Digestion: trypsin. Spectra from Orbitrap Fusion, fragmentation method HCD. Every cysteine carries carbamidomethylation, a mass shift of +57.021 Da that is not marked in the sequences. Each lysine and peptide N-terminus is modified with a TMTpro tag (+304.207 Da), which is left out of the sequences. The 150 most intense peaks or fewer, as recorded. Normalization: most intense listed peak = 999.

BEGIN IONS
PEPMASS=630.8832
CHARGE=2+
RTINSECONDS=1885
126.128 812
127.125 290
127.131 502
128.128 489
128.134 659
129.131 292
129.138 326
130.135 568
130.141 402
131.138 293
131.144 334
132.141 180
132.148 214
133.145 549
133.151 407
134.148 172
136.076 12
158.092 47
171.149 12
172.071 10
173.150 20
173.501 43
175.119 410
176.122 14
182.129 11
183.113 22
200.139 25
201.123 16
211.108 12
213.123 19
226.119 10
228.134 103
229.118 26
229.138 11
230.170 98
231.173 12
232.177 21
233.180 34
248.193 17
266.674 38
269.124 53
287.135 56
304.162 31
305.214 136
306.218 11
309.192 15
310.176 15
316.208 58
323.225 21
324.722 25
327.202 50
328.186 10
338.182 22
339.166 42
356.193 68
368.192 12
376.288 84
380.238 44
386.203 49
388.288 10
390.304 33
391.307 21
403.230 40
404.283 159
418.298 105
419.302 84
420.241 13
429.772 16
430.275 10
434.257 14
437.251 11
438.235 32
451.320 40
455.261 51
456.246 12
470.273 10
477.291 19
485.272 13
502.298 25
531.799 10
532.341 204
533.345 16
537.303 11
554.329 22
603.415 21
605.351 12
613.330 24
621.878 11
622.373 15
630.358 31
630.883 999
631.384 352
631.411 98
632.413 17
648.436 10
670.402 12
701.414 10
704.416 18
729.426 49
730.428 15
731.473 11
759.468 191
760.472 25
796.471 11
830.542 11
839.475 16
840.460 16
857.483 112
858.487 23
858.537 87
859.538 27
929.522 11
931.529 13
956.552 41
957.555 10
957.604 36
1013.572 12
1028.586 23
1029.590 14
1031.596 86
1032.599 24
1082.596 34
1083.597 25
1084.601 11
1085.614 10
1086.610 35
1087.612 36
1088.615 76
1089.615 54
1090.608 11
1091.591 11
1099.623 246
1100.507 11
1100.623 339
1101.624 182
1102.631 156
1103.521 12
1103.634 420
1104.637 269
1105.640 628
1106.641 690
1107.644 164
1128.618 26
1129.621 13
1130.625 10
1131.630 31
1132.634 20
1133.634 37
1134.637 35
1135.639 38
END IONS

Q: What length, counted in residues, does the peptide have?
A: A total of 8 residues.

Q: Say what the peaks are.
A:
175.12 → y1 +R
304.16 → y2 +E
403.23 → y3 +V
502.30 → y4 +V
729.43 → y6 +VQ
857.48 → y7 +Q
404.28 → b1 +V
532.34 → b2 +Q
759.47 → b4 +VQ
858.54 → b5 +V
957.60 → b6 +V
158.09 → y1-NH3
287.14 → y2-NH3
386.20 → y3-NH3
485.27 → y4-NH3
613.33 → y5-NH3
839.48 → y7-H2O
840.46 → y7-NH3
420.24 → y7-H2O++
376.29 → a1
603.42 → a3
731.47 → a4
830.54 → a5
621.88 → precursor-H2O++
622.37 → precursor-NH3++
630.88 → precursor++
310.18 → VVE-H2O internal
327.20 → VQV internal
328.19 → VVE internal
356.19 → QVQ internal
455.26 → QVQV internal
456.25 → QVVE internal
305.21 → whole tag
126.13 → tag reporter
127.13 → tag reporter
127.13 → tag reporter
128.13 → tag reporter
128.13 → tag reporter
129.13 → tag reporter
129.14 → tag reporter
130.14 → tag reporter
130.14 → tag reporter
131.14 → tag reporter
131.14 → tag reporter
132.14 → tag reporter
132.15 → tag reporter
133.15 → tag reporter
133.15 → tag reporter
134.15 → tag reporter
176.12 → y1 13C
306.22 → whole tag 13C
533.35 → b2 13C
631.38 → precursor++ 13C
730.43 → y6 13C
760.47 → b4 13C
858.49 → y7 13C
859.54 → b5 13C

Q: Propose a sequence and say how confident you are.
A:
- VQVQVVER, very strong

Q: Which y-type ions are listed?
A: y1, y2, y3, y4, y6 and y7.

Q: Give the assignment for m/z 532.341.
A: m/z 532.341, ion b2, the first 2 residues (VQ), charge 1+.

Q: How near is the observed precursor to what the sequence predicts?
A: The calculated m/z is 630.8834, so the error is -0.3 ppm.

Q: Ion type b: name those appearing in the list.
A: b1, b2, b4, b5 and b6.